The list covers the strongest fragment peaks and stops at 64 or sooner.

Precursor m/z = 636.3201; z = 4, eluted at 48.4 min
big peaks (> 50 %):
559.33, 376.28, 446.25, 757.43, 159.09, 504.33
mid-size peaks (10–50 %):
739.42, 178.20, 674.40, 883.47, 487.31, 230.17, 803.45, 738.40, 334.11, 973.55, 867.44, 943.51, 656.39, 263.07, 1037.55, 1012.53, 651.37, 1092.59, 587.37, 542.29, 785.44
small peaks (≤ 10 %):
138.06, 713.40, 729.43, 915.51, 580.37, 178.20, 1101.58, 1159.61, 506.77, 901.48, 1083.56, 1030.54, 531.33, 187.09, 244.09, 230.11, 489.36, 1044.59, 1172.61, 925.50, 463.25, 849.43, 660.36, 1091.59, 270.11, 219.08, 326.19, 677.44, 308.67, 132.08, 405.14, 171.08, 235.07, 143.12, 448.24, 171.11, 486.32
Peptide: (+229.16)-TDLPTWSAAM(+15.99)DAGLESM(+15.99)QK(+229.16)
Confidence: almost certain
PTMs: a TMT 6/10/11-plex tag on the N-terminus, oxidation on M10, oxidation on M17 and a TMT 6/10/11-plex tag on K19
Theoretical neutral mass: 2541.2497 Da
Error: +0.6 ppm
Share of listed intensity explained: 81%
Bond coverage: 14 of 18
From protein: Triokinase/FMN cyclase (Tkfc, Q8VC30)
Protein's organism: Mus musculus
Stretches of unproven order: T1-D2, M10-A12, G13-L14
Fragment annotation: y1+ +K(+229.16) = 376.28, y2+ +Q = 504.33, y3+ +M(+15.99) = 651.37, y3++ = 326.19, y4+ +S = 738.40, y5+ +E = 867.44, y7+ +GL = 1037.55, b2+ +(+229.16)-TD = 446.25, b3+ +L = 559.33, b4+ +P = 656.39, b5+ +T = 757.43, b6+ +W = 943.51, b7+ +S = 1030.54, b8+ +A = 1101.58, b9+ +A = 1172.61, y2-H2O+ = 486.32, y2-NH3+ = 487.31, y3-CH4SO+ = 587.37, y4-CH4SO+ = 674.40, y5-CH4SO+ = 803.45, y5-H2O+ = 849.43, y7-CH4SO+ = 973.55, y8-CH4SO+ = 1044.59, y9-CH4SO+ = 1159.61, b5-H2O+ = 739.42, b6-H2O+ = 925.50, b7-H2O+ = 1012.53, b8-H2O+ = 1083.56, a3+ = 531.33, a5+ = 729.43, a6+ = 915.51, internal GL-CO = 143.12, internal GL = 171.11, internal AM(+15.99) = 219.08, internal SAA = 230.11, internal SM(+15.99) = 235.07, internal DAG = 244.09, internal M(+15.99)D = 263.07, internal AM(+15.99)D = 334.11, internal AAM(+15.99)D = 405.14, immonium W = 159.09, tag ion = 230.17

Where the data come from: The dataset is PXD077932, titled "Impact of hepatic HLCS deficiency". Sample origin: Mus musculus. Conditions of this sample: run type: fraction series; material: liver; genotype: Hlcs floxed; time: 24 h fasted; tmt mix: eGFP-injected control and iCre-injected Hlcs liver knockout; fraction: 1. Enzymatic digestion was performed using trypsin. The peptide ions were fragmented by HCD; the mass spectrometer was Orbitrap Fusion Lumos.